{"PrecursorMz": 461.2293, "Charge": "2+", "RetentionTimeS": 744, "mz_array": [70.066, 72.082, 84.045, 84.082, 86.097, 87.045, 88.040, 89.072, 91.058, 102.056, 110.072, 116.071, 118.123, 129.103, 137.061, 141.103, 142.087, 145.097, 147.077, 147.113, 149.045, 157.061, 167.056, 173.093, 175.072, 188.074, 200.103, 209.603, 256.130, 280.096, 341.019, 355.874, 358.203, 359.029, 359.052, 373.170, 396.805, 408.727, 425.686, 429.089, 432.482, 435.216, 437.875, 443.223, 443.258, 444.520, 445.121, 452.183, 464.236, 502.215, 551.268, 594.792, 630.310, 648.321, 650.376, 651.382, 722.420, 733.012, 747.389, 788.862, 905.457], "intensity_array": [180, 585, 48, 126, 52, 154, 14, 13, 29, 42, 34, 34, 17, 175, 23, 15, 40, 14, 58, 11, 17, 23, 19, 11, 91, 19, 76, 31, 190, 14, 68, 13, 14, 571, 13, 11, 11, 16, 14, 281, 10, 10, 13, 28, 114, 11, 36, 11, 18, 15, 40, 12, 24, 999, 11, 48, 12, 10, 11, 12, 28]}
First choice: SSVPSSTEK
Estimated confidence: 99%
Chemical formula: C37H64N10O17 | Calculated monoisotopic mass: 920.4451 Da | Explained intensity: 57% | Backbone bonds with an ion: 5 of 8 | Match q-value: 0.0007 | Source protein: Mucin-1 (MUC1, P15941) | Species: Homo sapiens | Residues whose order the peaks leave open: S6-E8
Peaks accounted for:
  70.066 P immonium
  72.082 V immonium
  84.045 E-H2O immonium
  84.082 K-NH3 immonium
  102.056 E immonium
  129.103 y1-H2O
  147.077 a2
  147.113 y1
  157.061 b2-H2O
  175.072 b2
  256.130 b3-H2O
  373.170 internal PSST
  464.236 y4
  502.215 internal PSSTE
  551.268 y5
  630.310 y6-H2O
  648.321 y6
  747.389 y7

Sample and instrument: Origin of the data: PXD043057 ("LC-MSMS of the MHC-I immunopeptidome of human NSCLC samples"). Sample: Homo sapiens. Conditions of this sample: material: lung tumor tissue; clinical group: non-small cell lung carcinoma; extract: MHC class I immunoprecipitation (W6/32), eluted peptides. The peptides were not produced by a protease digestion step. The instrument used was orbitrap.